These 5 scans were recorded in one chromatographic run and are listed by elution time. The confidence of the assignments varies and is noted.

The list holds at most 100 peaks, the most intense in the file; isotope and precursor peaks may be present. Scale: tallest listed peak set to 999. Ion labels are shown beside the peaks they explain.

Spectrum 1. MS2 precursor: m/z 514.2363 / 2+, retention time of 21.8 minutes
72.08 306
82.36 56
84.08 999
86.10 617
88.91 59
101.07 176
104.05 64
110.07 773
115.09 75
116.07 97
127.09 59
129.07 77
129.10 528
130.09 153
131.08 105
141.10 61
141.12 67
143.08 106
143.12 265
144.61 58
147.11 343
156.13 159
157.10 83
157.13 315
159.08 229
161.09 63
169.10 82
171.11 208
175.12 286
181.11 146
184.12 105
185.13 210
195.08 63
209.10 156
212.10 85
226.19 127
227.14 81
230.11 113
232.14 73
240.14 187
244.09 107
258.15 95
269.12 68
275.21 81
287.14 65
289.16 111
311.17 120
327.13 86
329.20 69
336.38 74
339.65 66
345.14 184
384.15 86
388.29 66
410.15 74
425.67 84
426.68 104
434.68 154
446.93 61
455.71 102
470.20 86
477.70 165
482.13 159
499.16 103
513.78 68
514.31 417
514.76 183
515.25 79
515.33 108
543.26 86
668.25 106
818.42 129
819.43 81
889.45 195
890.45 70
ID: unassigned
Precursor neutral mass: 1026.458 Da

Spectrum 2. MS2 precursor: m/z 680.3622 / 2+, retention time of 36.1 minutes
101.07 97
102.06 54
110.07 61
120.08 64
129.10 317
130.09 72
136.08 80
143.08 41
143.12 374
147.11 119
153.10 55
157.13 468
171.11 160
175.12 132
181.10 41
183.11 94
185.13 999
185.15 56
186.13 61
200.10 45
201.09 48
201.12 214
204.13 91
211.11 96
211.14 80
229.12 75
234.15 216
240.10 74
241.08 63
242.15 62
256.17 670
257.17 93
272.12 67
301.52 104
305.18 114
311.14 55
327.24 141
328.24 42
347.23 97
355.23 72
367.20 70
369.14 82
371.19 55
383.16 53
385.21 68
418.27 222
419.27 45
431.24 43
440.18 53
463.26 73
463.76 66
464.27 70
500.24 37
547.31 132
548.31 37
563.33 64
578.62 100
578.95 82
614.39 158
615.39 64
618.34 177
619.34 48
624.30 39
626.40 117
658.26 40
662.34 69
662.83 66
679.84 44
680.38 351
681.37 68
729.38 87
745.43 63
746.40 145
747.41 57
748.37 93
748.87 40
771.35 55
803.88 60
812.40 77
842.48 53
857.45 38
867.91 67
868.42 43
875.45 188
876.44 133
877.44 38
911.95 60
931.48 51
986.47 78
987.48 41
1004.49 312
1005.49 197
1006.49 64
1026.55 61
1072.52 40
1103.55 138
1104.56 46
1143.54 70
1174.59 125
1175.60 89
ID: unassigned
Precursor neutral mass: 1358.710 Da

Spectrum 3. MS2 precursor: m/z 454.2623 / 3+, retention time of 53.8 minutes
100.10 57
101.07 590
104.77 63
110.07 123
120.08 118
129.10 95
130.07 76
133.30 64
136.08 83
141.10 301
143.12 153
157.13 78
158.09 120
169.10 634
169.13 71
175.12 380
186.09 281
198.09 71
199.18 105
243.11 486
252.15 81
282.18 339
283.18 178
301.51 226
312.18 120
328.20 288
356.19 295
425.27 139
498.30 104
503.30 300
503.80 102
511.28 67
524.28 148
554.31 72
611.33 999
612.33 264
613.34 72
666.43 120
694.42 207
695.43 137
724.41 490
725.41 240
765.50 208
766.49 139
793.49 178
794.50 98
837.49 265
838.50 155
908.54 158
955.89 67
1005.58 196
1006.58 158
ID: no reliable match
Precursor neutral mass: 1359.765 Da

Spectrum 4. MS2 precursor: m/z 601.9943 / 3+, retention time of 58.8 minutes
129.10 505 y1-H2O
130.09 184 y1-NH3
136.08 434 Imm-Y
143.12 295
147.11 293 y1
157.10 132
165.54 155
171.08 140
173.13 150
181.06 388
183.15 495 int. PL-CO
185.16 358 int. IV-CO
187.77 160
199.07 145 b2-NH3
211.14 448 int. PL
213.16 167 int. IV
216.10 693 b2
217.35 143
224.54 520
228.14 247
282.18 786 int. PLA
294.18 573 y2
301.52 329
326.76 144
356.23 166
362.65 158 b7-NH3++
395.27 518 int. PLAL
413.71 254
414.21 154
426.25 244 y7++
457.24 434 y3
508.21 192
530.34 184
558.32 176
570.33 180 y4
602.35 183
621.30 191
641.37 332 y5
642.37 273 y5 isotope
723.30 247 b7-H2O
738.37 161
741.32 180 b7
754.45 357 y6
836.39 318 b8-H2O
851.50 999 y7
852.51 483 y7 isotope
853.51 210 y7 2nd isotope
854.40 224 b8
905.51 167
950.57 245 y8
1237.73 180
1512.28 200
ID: SQETGHTIVPLALYFK
Conf.: secure
Formula: C84H130N20O24
Calculated monoisotopic mass: 1802.9567 Da
Share of listed intensity explained: 68%
Protein's organism: Streptomyces peucetius
Precursor neutral mass: 1802.961 Da
Residues whose order the peaks leave open: S1-Q2, E3-T7

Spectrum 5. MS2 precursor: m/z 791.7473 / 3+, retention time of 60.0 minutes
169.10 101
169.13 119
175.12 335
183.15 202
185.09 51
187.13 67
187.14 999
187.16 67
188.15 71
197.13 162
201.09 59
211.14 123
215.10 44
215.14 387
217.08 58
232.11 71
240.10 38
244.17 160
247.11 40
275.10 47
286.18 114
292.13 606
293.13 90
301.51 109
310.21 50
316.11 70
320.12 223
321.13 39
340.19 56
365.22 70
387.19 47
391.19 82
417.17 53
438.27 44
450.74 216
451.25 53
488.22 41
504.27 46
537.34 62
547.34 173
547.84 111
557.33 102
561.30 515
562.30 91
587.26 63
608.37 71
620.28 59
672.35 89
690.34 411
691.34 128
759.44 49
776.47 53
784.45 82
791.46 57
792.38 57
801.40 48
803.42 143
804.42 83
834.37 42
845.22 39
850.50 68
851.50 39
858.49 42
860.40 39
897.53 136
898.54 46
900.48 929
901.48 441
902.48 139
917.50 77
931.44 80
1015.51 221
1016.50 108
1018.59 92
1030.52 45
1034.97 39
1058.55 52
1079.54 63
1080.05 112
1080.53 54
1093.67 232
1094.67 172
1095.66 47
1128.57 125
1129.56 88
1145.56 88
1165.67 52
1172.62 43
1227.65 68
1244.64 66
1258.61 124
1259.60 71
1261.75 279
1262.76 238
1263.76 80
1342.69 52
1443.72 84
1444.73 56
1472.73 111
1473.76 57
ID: unidentified
Precursor neutral mass: 2372.220 Da

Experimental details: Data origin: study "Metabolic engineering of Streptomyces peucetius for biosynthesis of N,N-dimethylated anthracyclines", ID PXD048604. The sample was taken from Streptomyces peucetius subsp. caesius. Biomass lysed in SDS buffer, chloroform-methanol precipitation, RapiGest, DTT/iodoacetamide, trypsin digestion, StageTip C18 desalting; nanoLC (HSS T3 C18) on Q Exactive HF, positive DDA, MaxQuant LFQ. Digestion protease: trypsin. Fragmentation: HCD; instrument: Q Exactive HF.